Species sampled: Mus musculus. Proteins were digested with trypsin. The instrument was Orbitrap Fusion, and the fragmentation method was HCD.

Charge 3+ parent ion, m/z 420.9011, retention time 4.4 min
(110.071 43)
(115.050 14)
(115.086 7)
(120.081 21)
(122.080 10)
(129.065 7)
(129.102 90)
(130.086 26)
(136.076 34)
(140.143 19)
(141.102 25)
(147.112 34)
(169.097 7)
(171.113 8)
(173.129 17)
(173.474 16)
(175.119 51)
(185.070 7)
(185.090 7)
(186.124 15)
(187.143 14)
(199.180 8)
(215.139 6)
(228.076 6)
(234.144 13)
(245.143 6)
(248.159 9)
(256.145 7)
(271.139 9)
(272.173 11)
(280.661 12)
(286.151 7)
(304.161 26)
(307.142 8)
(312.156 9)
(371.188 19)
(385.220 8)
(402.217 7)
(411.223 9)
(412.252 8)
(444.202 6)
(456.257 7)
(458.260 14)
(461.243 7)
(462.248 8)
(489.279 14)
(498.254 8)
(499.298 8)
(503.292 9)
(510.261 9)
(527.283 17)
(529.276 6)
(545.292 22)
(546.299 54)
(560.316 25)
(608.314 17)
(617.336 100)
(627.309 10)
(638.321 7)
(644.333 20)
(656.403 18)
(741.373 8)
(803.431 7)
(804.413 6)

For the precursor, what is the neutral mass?
1259.681 Da, i.e. (m/z − 1.00728) × 3.

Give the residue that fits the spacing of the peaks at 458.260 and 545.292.
The two peaks differ by 87.032; this matches serine (S), residue mass 87.032.

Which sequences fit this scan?
KTLDSVAK(+114.04)ER
Match confidence: 99%
Runners-up: none

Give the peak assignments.
175.12: y1; 286.15: y2-H2O; 304.16: y2; 402.22: y6^2; 458.26: b4; 527.28: b5-H2O; 529.28: y3-NH3; 545.29: b5; 546.30: y3; 617.34: y4; 803.43: y6

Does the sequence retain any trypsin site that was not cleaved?
Yes; the enzyme missed 1, after K1.

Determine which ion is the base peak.
Identity of m/z 617.336: y4 - the last 4 residues (AKER), charge 1+.